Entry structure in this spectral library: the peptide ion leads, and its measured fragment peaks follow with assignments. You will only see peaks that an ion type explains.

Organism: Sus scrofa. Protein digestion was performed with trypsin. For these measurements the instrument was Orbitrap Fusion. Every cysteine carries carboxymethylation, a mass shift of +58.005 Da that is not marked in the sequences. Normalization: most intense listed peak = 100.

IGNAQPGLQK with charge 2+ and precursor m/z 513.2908
101.071  3 "imm. Q"
129.102  5 "y1-H2O"
130.086  3 "y1-NH3"
143.118  4 "a2"
147.112  7 "y1"
158.092  3 "internal NA-CO"
171.112  11 "b2"
172.071  3 "internal GN"
186.087  3 "internal NA"
200.102  2 "internal AQ"
243.109  6 "internal GNA"
257.161  3 "a3"
258.145  5 "y2-NH3"
268.166  2 "internal PGL"
275.171  6 "y2"
285.156  12 "b3"
314.146  4 "internal NAQ"
328.198  5 "a4"
356.193  14 "b4"
371.168  4 "internal GNAQ"
388.256  2 "y3"
396.225  9 "internal QPGL"
445.277  5 "y4"
467.226  10 "b5-NH3"
484.253  5 "b5"
504.777  4 "precursor-NH3(2+)"
525.307  3 "y5-NH3"
542.330  100 "y5"
638.325  2 "b7"
653.364  16 "y6-NH3"
670.388  8 "y6"
741.426  14 "y7"
751.408  4 "b8"
855.467  12 "y8"
895.463  9 "y9-NH3"
912.489  32 "y9"
Confidence: 0.99

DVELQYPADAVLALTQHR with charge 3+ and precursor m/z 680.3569
169.097  5 "internal PA"
175.119  8 "y1"
187.108  100 "a2"
197.128  7 "internal LT-H2O"
215.103  42 "b2"
215.139  9 "internal LT"
225.124  9 "internal EL-H2O"
242.150  16 "internal LQ"
243.133  3 "internal EL"
264.135  10 "internal QY-CO"
284.124  15 "internal PAD"
292.130  5 "internal QY"
312.178  6 "y2"
316.152  3 "a3"
344.146  57 "b3"
353.183  21 "internal ELQ-H2O"
355.162  15 "internal PADA"
371.193  12 "internal ELQ"
405.216  3 "internal LQY"
440.236  6 "y3"
447.189  5 "internal YPAD"
454.231  14 "internal PADAV"
457.230  13 "b4"
534.254  3 "internal ELQY"
541.285  24 "y4"
562.316  3 "y10(2+)"
562.819  3 "y10(2+) iso1"
567.316  7 "internal PADAVL"
585.284  3 "b5"
597.833  3 "y11(2+)"
637.355  4 "y12-H2O(2+)"
646.361  82 "y12(2+)"
654.369  23 "y5"
718.888  4 "y13-H2O(2+)"
725.407  44 "y6"
727.893  72 "y13(2+)"
748.357  3 "b6"
782.915  18 "y14-H2O(2+)"
783.413  39 "y14-NH3(2+)"
791.921  10 "y14(2+)"
838.490  60 "y7"
848.463  11 "y15(2+)"
912.981  5 "y16(2+)"
937.557  21 "y8"
1008.594  17 "y9"
1123.624  13 "y10"
1194.659  12 "y11"
1291.712  54 "y12"
1454.787  8 "y13"
Confidence: 0.99

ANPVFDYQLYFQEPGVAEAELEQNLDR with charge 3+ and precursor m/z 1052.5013
175.119  19 "y1"
186.088  15 "b2"
197.128  12 "internal PV"
254.149  22 "internal PGV"
258.109  19 "internal QE"
276.134  18 "internal FQ"
283.141  15 "b3"
290.146  24 "y2"
325.188  17 "internal PGVA"
365.182  17 "b4-NH3"
382.208  16 "b4"
403.231  14 "y3"
454.231  16 "internal PGVAE"
459.226  40 "internal PVFD"
512.247  16 "b5-NH3"
517.275  35 "y4"
529.285  17 "b5"
645.332  37 "y5"
770.885  100 "y14(2+)"
774.375  66 "y6"
887.463  63 "y7"
1016.502  67 "y8"
1048.517  34 "b9"
1087.534  89 "y9"
1211.580  26 "b10"
1216.578  53 "y10"
1287.612  75 "y11"
1540.754  93 "y14"
1615.736  19 "b13"
Confidence: 0.99

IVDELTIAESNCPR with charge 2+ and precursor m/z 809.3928
175.118  2 "y1"
185.164  20 "a2"
213.159  10 "b2"
215.102  3 "internal VD"
215.139  2 "internal LT"
217.081  2 "internal ES"
243.131  1 "internal EL"
245.077  10 "internal DE"
255.146  2 "y2-NH3"
272.172  9 "y2"
328.186  12 "b3"
344.145  7 "internal VDE"
358.161  14 "internal DEL"
429.234  6 "a4"
433.186  4 "y3"
457.229  22 "b4"
459.209  4 "internal DELT"
542.318  5 "a5"
547.230  6 "y4"
570.314  5 "b5"
634.262  26 "y5"
653.350  20 "b6-H2O"
671.360  7 "b6"
694.312  2 "y12-H2O(2+)"
745.288  2 "y6-H2O"
763.303  34 "y6"
766.435  6 "b7-H2O"
800.381  1 "precursor-H2O(2+)"
816.327  2 "y7-H2O"
817.312  3 "y7-NH3"
834.340  100 "y7"
947.423  50 "y8"
1030.458  3 "y9-H2O"
1048.469  83 "y9"
1143.545  2 "y10-H2O"
1161.554  22 "y10"
1290.596  9 "y11"
1387.608  3 "y12-H2O"
1388.606  4 "y12-NH3"
1405.620  30 "y12"
Confidence: 0.99

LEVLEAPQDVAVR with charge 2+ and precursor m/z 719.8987
175.118  7 "y1"
215.141  12 "a2"
243.136  50 "b2"
314.174  4 "internal LEA"
342.205  33 "b3"
345.226  7 "y3"
392.721  6 "y7(2+)"
444.294  6 "y4"
455.290  5 "b4"
784.438  100 "y7"
855.474  51 "y8"
984.518  54 "y9"
1097.603  33 "y10"
1196.678  13 "y11"
Confidence: 0.99